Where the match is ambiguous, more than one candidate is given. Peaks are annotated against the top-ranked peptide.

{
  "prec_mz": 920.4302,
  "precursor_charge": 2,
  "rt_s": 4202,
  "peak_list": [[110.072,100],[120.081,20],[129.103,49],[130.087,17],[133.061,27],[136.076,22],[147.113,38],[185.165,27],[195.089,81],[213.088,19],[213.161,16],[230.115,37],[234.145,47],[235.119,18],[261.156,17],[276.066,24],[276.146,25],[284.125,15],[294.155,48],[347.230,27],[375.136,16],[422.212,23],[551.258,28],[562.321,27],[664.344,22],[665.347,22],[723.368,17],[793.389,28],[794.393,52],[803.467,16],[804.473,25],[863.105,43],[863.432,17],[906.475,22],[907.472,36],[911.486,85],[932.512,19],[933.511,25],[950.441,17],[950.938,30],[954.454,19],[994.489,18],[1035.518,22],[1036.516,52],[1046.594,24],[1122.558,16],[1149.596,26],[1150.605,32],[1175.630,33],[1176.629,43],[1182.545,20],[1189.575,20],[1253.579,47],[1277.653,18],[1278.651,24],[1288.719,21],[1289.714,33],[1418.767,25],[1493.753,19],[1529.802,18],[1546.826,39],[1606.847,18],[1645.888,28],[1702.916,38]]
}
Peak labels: 129.10 [y1-H2O], 130.09 [y1-NH3], 147.11 [y1], 185.17 [a2], 213.16 [b2], 994.49 [y8], 1189.58 [y10-CH4SO], 1253.58 [y10]
Interpretation: IVDC(+57.02)VMQM(+15.99)TEEDILK
Assignment confidence: 80%
Competing matches: IVDC(+57.02)VM(+15.99)QMTEEDILK (5%)
The site of the modification is ambiguous.
Source protein: Uncharacterized protein ces2b (ces2b, A0A8M9PZ17)
Protein positions: 810-824
Organism: Danio rerio
Measured neutral mass: 1838.846 Da

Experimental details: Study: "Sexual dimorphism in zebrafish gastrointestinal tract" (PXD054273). Sampled organism(s): Danio rerio. Sample conditions: material: gastrointestinal tract. Cleaved with trypsin. Acquisition details: instrument Q Exactive HF, fragmentation HCD.